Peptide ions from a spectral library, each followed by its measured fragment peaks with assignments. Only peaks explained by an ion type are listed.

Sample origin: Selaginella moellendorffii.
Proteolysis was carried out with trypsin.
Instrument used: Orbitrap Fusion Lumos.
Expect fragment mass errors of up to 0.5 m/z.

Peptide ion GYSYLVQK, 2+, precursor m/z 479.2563
(221.11 0.05) b2, (308.29 0.02) b3, (369.40 0.02) y6²⁺, (374.39 0.02) y3, (470.51 1.00) p-H2O²⁺, (584.38 0.02) b5
(650.49 0.07) y5, (651.52 0.02) y5 iso1, (683.57 0.02) b6, (737.59 0.31) y6, (738.58 0.13) y6 iso1, (811.57 0.04) b7
(812.59 0.02) b7 iso1
Estimated probability: 99%

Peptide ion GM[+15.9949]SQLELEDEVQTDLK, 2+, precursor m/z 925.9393
(604.51 0.37) y5, (644.54 0.22) b6-H2O, (703.52 0.24) y6, (824.37 0.24) y14²⁺, (832.63 0.35) y7, (886.52 0.47) b8-H2O
(904.80 0.42) b8, (917.23 0.45) p-H2O²⁺, (947.77 0.61) y8, (948.84 0.27) y8 iso1, (1058.71 0.25) y9-H2O, (1076.74 1.00) y9
(1077.85 0.57) y9 iso1, (1189.79 0.92) y10, (1229.88 0.23) b11-H2O, (1247.92 0.37) b11, (1318.94 0.66) y11, (1319.94 0.65) y11 iso1
(1432.05 0.40) y12, (1433.15 0.32) y12 iso1, (1591.97 0.32) b14
Estimated probability: 99%

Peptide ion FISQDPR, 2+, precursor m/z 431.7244
(175.19 0.02) y1, (233.22 0.23) a2, (261.17 0.19) b2, (272.25 0.68) y2, (348.31 0.04) b3, (387.40 0.05) y3
(423.03 0.34) p-H2O²⁺, (515.34 0.04) y4, (573.44 0.06) b5-H2O, (591.42 1.00) b5, (592.41 0.32) b5 iso1, (602.46 0.94) y5
(603.44 0.29) y5 iso1
Estimated probability: 95%

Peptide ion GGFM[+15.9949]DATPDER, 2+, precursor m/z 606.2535
(304.28 0.06) y2, (516.40 0.43) y4, (517.37 0.11) y4 iso1, (524.34 0.10) b5, (549.56 0.15) y9²⁺, (595.30 0.28) b6
(597.57 1.00) p-H2O²⁺, (617.42 0.18) y5, (678.43 0.16) b7-H2O, (696.43 0.22) b7, (697.40 0.07) b7 iso1, (803.59 0.12) y7
(804.57 0.07) y7 iso1
Estimated probability: 99%

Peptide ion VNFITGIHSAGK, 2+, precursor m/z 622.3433
(214.20 0.07) b2, (361.27 0.21) b3, (474.42 0.08) b4, (499.42 0.11) y5, (515.99 0.29) y10²⁺, (573.02 0.22) y11²⁺
(575.48 0.10) b5, (595.46 0.32) y6-NH3, (596.31 0.10) y6-NH3 iso1, (613.45 0.60) p-H2O²⁺, (669.49 0.31) y7, (770.63 1.00) y8
(771.63 0.19) y8 iso1, (882.60 0.11) b8, (883.68 0.43) y9, (884.60 0.15) y9 iso1, (1030.83 0.22) y10, (1031.78 0.11) y10 iso1
Estimated probability: 99%